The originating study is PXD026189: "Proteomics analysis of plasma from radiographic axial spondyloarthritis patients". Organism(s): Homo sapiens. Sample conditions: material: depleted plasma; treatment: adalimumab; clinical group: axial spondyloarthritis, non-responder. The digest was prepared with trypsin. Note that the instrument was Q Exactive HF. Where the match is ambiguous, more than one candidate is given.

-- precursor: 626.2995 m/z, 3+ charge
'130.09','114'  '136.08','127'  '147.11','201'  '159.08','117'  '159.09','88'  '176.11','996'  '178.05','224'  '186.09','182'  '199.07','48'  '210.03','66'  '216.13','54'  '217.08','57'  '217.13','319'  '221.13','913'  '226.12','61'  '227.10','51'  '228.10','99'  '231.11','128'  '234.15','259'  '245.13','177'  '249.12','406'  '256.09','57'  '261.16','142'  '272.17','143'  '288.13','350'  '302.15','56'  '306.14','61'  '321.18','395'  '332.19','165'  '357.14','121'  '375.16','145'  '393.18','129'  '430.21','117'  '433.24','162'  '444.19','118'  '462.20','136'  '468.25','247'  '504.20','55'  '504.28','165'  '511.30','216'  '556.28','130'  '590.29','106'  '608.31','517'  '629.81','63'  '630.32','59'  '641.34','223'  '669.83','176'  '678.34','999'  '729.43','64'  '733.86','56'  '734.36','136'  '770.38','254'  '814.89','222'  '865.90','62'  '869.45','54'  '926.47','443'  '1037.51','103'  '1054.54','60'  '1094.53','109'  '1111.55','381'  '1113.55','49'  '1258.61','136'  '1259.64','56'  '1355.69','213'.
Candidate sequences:
#1 FTGSQ(deam)PFGQGVEHATANK, 98%
PTMs: deamidation on Q5; Precursor mass error: +0.8 ppm; Share of listed intensity explained: 66%; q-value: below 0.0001; Source protein: Thrombospondin-1 (THBS1, P07996); Taxon: Homo sapiens; Measured neutral mass: 1875.877 Da; Residues the ladder does not order: F1-T2
What each peak is: 147.11 [y1], 261.16 [y2], 332.19 [y3], 433.24 [y4], 504.28 [y5], 641.34 [y6], 321.18 [y6++], 770.38 [y7], 869.45 [y8], 926.47 [y9], 1054.54 [y10], 1111.55 [y11], 556.28 [y11++], 1258.61 [y12], 629.81 [y12++], 1355.69 [y13], 678.34 [y13++], 814.89 [y16++], 249.12 [b2], 306.14 [b3], 393.18 [b4], 865.90 [b17++], 130.09 [y1-NH3], 1037.51 [y10-NH3], 1094.53 [y11-NH3], 669.83 [y13-NH3++], 733.86 [y14-H2O++], 231.11 [b2-H2O], 288.13 [b3-H2O], 375.16 [b4-H2O], 504.20 [b5-H2O], 221.13 [a2], 159.08 [int. TG], 199.07 [int. SQ(deam)-H2O], 217.08 [int. SQ(deam)], 217.13 [int. PF-CO], 227.10 [int. Q(deam)P], 245.13 [int. PF], 302.15 [int. PFG], 430.21 [int. PFGQ]